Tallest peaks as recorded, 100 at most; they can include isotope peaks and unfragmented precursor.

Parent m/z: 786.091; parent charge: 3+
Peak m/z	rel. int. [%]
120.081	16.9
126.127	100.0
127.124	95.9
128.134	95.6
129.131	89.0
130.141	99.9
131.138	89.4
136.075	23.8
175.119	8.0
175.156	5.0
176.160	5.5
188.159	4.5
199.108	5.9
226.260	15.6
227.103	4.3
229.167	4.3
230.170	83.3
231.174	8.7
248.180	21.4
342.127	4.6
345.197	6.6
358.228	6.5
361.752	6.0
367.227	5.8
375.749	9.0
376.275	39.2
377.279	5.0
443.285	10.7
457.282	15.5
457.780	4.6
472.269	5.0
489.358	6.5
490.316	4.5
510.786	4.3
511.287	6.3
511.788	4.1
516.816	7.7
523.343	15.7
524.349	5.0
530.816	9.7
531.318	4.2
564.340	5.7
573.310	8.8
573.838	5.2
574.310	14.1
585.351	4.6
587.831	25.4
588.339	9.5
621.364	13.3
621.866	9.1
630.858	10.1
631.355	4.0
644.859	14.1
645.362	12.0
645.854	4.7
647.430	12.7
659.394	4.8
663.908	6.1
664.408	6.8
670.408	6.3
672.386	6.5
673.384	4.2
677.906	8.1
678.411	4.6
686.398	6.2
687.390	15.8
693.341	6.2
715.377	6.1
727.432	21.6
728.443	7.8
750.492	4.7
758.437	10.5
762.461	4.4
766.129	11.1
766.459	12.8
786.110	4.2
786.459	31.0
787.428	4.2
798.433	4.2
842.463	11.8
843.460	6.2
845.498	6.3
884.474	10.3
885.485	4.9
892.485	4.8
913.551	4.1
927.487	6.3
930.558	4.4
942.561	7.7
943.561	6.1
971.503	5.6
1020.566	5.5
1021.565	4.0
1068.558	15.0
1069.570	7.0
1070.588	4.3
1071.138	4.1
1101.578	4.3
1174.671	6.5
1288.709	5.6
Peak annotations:
  376.275 y1 +K[+229.1629]
  523.343 y2 +F
  670.408 y3 +F
  727.432 y4 +G
  842.463 y5 +D
  971.503 y6 +E
  1068.558 y7 +P
  750.492 b2 +[+229.1629]-K[+229.1629]Y
  375.749 b2^2
  913.551 b3 +Y
  457.282 b3^2
  530.816 b4^2 +F
  1174.671 b5 +N
  587.831 b5^2
  1288.709 b6 +N
  644.859 b6^2
  342.127 internal-PED
  120.081 imm(F)
  136.075 imm(Y)
  230.170 tag ion
  126.127 reporter
  127.124 reporter
  128.134 reporter
  129.131 reporter
  130.141 reporter
  131.138 reporter
  231.174 tag ion iso1
  377.279 y1 iso1
  457.780 b3^2 iso1
  524.349 y2 iso1
  531.318 b4^2 iso1
  645.362 b6^2 iso1
  843.460 y5 iso1
  1069.570 y7 iso1
Leading candidate: [+229.1629]-K[+229.1629]YYFNNPEDGFFK[+229.1629]
Estimated confidence: near certain
Chemical formula: C105[13C]12H165N20[15N]3O28 | Monoisotopic mass: 2355.2508 Da | Share of listed intensity explained: 66% | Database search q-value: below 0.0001 | Species: Homo sapiens

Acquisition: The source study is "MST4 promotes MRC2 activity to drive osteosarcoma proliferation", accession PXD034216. The sample material stems from Homo sapiens. Experimental condition: strain: SaOS-2; material: osteosarcoma cells; tmt mix: MST4 overexpression and empty vector control, three replicates each. The protease here was trypsin. How were the spectra acquired? On Orbitrap Fusion, using HCD.